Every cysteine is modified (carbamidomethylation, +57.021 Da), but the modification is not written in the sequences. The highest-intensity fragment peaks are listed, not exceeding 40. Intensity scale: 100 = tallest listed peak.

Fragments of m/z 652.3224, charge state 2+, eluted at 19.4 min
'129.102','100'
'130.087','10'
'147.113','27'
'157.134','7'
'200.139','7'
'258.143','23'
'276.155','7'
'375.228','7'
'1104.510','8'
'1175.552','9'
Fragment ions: 147.113 y1 +K, 276.155 y2 +E, 375.228 y3 +V, 1104.510 y10, 1175.552 y11 +A, 200.139 b2 +KA, 129.102 y1-H2O, 130.087 y1-NH3, 258.143 y2-H2O
Interpretation: KALEEADGDVEK, probable, 90%
Mods: none | Calculated monoisotopic mass: 1302.6303 Da | Mass error: -0.1 ppm | Intensity explained: 97% | Bond coverage: 5 of 11

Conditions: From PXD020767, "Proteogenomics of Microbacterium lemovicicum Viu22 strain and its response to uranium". Organism of origin: Microbacterium sp. LEw-1055. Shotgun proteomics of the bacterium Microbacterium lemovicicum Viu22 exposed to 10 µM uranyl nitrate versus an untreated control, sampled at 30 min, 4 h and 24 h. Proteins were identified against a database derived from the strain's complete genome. enzyme=trypsin. Instrument: Q Exactive HF.